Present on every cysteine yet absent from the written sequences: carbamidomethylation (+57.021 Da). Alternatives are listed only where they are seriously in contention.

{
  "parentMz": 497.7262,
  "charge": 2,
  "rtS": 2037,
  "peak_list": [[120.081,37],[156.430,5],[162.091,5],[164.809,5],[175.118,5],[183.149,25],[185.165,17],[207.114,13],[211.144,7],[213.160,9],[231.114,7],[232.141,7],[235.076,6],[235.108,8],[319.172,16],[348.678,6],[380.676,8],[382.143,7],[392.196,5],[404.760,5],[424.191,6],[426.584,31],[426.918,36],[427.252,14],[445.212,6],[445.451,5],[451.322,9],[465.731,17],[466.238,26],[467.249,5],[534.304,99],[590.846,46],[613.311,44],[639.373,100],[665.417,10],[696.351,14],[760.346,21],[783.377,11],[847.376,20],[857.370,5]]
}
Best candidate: FSM(ox)FFGSR
Conf.: confident, 99%
Not ruled out: nothing close
Mods: oxidation on M3 | Theoretical neutral mass: 993.4378 Da | Explained intensity: 34% | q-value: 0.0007 | Residues the ladder does not order: G6-S7
Fragment ions: 175.118 -> y1, 319.172 -> y3, 466.238 -> y4, 613.311 -> y5, 760.346 -> y6, 380.676 -> y6++, 847.376 -> y7, 424.191 -> y7++, 235.108 -> b2, 382.143 -> b3, 696.351 -> y6-CH4SO, 348.678 -> y6-CH4SO++, 783.377 -> y7-CH4SO, 392.196 -> y7-CH4SO++, 207.114 -> a2, 120.081 -> immonium F

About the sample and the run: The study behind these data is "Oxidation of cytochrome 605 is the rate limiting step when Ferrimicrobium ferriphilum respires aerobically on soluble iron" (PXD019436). The specimen is from Ferrimicrobium acidiphilum DSM 19497. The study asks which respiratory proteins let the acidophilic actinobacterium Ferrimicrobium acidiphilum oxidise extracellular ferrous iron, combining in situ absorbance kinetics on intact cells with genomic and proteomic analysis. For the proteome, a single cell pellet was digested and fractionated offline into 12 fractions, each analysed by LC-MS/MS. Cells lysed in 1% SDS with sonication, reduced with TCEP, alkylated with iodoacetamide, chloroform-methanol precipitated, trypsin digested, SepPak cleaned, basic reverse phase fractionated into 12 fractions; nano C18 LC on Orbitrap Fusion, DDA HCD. Proteolytic enzyme: trypsin. Fragment spectra were generated by HCD and measured on Orbitrap Fusion.